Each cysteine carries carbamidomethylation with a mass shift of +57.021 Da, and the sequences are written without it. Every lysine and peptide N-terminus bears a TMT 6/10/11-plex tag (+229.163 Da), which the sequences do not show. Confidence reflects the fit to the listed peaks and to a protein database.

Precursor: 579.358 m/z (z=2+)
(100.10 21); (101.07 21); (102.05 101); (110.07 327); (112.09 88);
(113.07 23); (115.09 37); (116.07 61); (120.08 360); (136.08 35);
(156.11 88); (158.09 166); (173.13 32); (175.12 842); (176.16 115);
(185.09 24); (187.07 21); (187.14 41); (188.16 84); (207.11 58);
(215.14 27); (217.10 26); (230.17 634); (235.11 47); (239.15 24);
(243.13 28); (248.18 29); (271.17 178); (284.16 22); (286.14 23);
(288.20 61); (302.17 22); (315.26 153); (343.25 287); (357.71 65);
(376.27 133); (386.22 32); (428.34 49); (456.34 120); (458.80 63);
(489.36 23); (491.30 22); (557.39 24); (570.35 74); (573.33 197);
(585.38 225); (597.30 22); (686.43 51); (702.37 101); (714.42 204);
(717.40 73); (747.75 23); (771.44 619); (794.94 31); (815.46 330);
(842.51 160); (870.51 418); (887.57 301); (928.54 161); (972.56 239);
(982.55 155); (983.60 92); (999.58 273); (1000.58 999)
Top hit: LIEEGVLR
Confidence: almost certain, 99%
Also possible: none close
PTMs: only the fixed ones; Calculated monoisotopic mass: 1156.7019 Da; Explained intensity: 56%; Protein match: Pyridoxal-dependent decarboxylase domain-containing protein 1 (NEMVEDRAFT_v1g222446, A7T539); Residues: 271-278; Protein's organism: Nematostella vectensis; Precursor neutral mass: 1156.701 Da
Marked peaks:
ion	m/z
y1	175.12
y2	288.20
y5	573.33
y6	702.37
y7	815.46
b1	343.25
b2	456.34
b3	585.38
b4	714.42
b5	771.44
b6	870.51
b7	983.60
y1-NH3	158.09
y2-NH3	271.17
a1	315.26
a2	428.34
a3	557.39
a4	686.43
a6	842.51
prec-H2O++	570.35
internal EG	187.07
internal IE-CO	215.14
internal IE	243.13
internal EGV	286.14
Imm-E	102.05
Imm-R-NH3	112.09
tag ion	230.17

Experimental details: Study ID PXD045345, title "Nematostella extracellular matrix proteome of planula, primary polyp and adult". Source organism: Nematostella vectensis. Enzymatic digestion was performed using trypsin. The spectra were recorded on Q Exactive.